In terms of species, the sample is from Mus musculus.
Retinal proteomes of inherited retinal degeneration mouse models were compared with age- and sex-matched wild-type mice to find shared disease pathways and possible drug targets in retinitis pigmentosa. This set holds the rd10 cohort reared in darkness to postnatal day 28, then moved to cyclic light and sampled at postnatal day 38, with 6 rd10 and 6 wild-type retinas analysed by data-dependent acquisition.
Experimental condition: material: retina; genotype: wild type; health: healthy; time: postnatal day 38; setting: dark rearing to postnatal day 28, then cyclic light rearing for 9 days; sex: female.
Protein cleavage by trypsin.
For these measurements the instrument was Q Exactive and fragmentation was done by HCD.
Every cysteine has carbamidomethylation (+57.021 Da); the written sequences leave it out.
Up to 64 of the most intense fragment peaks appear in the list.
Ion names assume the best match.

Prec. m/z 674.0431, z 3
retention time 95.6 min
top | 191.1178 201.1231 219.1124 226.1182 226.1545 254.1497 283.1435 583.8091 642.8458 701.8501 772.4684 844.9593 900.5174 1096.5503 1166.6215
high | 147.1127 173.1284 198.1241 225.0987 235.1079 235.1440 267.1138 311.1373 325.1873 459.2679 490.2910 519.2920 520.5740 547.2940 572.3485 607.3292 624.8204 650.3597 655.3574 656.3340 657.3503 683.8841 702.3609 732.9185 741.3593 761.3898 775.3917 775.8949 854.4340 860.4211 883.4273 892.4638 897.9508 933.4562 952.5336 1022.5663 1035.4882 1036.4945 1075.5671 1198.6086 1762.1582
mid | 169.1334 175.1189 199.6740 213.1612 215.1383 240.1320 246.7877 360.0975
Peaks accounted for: 175.1189 -> y1, 191.1178 -> a2, 219.1124 -> b2, 459.2679 -> y4, 519.2920 -> y9^2, 572.3485 -> y5, 624.8204 -> b11^2, 650.3597 -> y17^3, 655.3574 -> b6, 732.9185 -> y13^2, 772.4684 -> y7, 844.9593 -> y15^2, 900.5174 -> y8
Proposed sequence: AFLSHVISQHQSLLGNIR
ID confidence: 99%
Mods: none; Calculated monoisotopic mass: 2019.1014 Da; Mass error: +3.0 ppm; Intensity explained: 26%; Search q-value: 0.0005; From protein: ATP synthase F(1) complex subunit alpha, mitochondrial (Atp5f1a, Q03265); Protein positions: 510-527; Observed mass: 2019.107 Da; Cleavage: one end was not made by the enzyme